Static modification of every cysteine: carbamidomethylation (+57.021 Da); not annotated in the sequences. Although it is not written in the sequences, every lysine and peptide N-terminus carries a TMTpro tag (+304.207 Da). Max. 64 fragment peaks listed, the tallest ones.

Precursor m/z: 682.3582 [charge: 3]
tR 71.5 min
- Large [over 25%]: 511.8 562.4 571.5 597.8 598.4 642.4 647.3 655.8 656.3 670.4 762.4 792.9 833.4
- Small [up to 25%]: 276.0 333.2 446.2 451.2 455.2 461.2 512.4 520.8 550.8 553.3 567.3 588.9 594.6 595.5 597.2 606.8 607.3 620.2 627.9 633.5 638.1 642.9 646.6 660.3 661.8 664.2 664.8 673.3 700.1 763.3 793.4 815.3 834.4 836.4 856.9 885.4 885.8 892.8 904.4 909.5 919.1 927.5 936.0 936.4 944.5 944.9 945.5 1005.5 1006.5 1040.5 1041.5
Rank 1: YVASTTLTAADWQGTR (secure)
Chemical formula: C84[13C]7H142N22[15N]2O29
Share of listed intensity explained: 57%
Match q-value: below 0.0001
From protein: Dihydrofolate reductase (KY5_6616, A0A291QJJ3)
Residues: 91-106
Measured neutral mass: 2044.053 Da
Labelled peaks: 333.2 y3; 461.2 y4; 647.3 y5; 762.4 y6; 833.4 y7; 904.4 y8; 1005.5 y9; 567.3 b2; 927.5 b6; 1040.5 b7; 520.8 b7²⁺; 571.5 b8²⁺; 606.8 b9²⁺; 642.4 b10²⁺; 792.9 b12²⁺; 856.9 b13²⁺; 885.4 b14²⁺; 936.4 b15²⁺; 815.3 y7-H2O; 909.5 b6-H2O; 562.4 b8-H2O²⁺; 597.8 b9-H2O²⁺; 633.5 b10-H2O²⁺; 763.3 y6 iso1; 834.4 y7 iso1; 1006.5 y9 iso1

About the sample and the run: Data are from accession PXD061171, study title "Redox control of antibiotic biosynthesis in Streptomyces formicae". In terms of species, the sample is from Streptomyces formicae. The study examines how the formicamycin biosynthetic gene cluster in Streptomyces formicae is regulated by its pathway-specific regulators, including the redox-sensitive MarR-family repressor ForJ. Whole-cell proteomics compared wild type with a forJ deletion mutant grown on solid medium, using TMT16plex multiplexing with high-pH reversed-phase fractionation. The sample: material: whole-cell biomass; medium: SFM agar; time: 5 days growth. Enzymatic digestion was performed using trypsin. Instrument used: Orbitrap Eclipse. Fragmentation used: CID. Fragment m/z values are accurate only to about 0.5.